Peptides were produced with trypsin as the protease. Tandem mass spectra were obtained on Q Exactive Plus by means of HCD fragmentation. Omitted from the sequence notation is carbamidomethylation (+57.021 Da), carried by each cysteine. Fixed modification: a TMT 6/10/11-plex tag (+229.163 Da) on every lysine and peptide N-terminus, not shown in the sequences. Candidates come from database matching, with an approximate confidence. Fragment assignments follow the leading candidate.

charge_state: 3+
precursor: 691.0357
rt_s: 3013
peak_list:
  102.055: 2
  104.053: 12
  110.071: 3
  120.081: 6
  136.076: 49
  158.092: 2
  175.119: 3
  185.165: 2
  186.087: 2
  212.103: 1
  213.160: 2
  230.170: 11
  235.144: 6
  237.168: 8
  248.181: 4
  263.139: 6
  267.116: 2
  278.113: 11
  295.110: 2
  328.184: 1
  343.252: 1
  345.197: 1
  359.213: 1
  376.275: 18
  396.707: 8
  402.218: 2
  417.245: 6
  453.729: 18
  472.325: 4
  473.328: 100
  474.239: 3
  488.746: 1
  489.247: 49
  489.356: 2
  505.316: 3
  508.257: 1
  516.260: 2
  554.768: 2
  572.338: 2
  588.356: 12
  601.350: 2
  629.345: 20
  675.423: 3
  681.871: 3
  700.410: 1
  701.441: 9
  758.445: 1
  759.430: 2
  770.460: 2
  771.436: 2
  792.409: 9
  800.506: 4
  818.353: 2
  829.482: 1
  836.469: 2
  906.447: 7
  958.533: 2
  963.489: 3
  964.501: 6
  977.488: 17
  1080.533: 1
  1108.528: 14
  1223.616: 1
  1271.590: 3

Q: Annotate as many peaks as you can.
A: 376.275 y_1 +K, 473.328 y_2 +P, 237.168 y_2^2+, 588.356 y_3 +D, 701.441 y_4 +L, 800.506 y_5 +V, 402.218 b_2 +GD, 516.260 b_4 +GG, 629.345 b_5 +L, 792.409 b_6 +Y, 906.447 b_7 +N, 977.488 b_8 +A, 1108.528 b_9 +M, 1271.590 b_10 +Y, 601.350 a_5, 1080.533 a_9, 158.092 NA-28 internal, 185.165 VL-28 internal, 186.087 NA internal, 213.160 VL internal, 235.144 YV-28 internal, 263.139 YV internal, 267.116 MY-28 internal, 278.113 YN internal, 295.110 MY internal, 328.184 VLD internal, 104.053 imm M, 136.076 imm Y, 230.170 cleaved tag

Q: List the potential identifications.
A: GDGGLYNAMYVLDPK - 99%

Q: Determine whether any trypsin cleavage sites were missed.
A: Count: 0.

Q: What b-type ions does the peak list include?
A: b2, b4, b5, b6, b7, b8, b9 and b10.

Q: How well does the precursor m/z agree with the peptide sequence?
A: Theoretical m/z 691.0360; mass error -0.4 ppm.